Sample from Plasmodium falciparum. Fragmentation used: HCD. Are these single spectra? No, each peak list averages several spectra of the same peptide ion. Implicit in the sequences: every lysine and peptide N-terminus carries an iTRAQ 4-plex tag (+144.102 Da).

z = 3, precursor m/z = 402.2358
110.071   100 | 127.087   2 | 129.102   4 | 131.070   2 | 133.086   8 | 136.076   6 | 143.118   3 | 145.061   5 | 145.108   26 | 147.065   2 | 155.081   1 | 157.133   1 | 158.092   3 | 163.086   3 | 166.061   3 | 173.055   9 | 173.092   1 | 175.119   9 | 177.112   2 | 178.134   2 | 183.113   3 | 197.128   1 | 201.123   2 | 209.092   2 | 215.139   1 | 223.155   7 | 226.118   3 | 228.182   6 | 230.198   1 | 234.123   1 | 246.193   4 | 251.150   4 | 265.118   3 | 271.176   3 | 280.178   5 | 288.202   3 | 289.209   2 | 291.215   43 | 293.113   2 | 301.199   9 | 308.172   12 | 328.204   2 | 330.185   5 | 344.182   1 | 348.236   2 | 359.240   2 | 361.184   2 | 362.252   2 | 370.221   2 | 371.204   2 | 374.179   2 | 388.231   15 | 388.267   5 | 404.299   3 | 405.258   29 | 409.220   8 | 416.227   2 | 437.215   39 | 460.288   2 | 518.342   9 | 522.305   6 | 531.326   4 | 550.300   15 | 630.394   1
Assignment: YEIHINK, very strong, 99%
Modified residues: only the fixed ones | Explained intensity: 70% | Backbone bonds with an ion: 6 of 6
Explained peaks:
110.07: imm. H
291.22: y1
437.22: b2
405.26: y2
145.11: cleaved tag
550.30: b3
388.23: y2-NH3
308.17: b1
518.34: y3
409.22: a2
223.16: int IH-CO
522.31: a3
136.08: imm. Y
280.18: a1
251.15: int IH
328.20: y4^2+
344.18: b4^2+